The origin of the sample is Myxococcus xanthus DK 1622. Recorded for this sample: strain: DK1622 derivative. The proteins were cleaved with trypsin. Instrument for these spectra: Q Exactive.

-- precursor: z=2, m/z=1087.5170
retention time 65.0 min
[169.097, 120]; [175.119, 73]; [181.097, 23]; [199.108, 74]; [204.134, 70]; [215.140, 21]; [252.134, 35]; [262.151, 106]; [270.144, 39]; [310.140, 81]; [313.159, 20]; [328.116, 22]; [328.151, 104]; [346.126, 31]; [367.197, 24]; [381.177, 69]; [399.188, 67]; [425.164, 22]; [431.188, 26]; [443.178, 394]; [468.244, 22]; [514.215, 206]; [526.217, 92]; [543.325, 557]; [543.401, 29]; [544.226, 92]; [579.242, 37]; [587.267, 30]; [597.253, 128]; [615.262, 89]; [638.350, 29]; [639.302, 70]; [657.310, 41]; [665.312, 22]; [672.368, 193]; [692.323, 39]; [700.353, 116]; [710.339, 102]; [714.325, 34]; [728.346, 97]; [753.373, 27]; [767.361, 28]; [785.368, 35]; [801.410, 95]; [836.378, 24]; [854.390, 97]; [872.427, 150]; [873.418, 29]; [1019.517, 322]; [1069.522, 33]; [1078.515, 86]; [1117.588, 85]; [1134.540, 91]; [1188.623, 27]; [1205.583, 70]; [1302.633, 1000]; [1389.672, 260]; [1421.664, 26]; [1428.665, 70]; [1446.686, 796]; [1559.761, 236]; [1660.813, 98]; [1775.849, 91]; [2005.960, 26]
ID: APTEDTLGSPADFAEEPALSR
Certainty: 0.99
Modified residues: none; Molecular formula: C93H144N24O36; Precursor error: +0.9 ppm; Intensity explained: 87%; Cleavages seen: 16 of 20; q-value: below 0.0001; Source protein: Uncharacterized protein (MXAN_3701, Q1D636); Residues: 289-309; Organism: Myxococcus xanthus; Precursor neutral mass: 2173.019 Da
Ions assigned: 1302.633: y12+ | 1446.686: y14+ | 543.325: y5+ | 443.178: PTED internal | 1019.517: y9+ | 1389.672: y13+ | 1559.761: y15+ | 514.215: b5+ | 672.368: y6+ | 597.253: b6-H2O+ | 169.097: b2+ | 700.353: a7+ | 262.151: y2+ | 328.151: PTE internal | 710.339: b7-H2O+ | 1660.813: y16+ | 728.346: b7+ | 854.390: b9-H2O+ | 801.410: y7+ | 544.226: PTEDT internal | 1134.540: y10+ | 1775.849: y17+ | 615.262: b6+ | 1078.515: parent-H2O++ | 310.140: PTE-H2O internal | 199.108: PT internal | 175.119: y1+ | 1428.665: y14-H2O+ | 1205.583: y11+ | 381.177: b4-H2O+ | 399.188: b4+ | 657.310: PTEDTL internal | 270.144: b3+ | 785.368: b8+ | 252.134: b3-H2O+ | 346.126: TED internal | 587.267: a6+ | 767.361: b8-H2O+ | 181.097: PT-H2O internal | 328.116: TED-H2O internal | 215.140: TL internal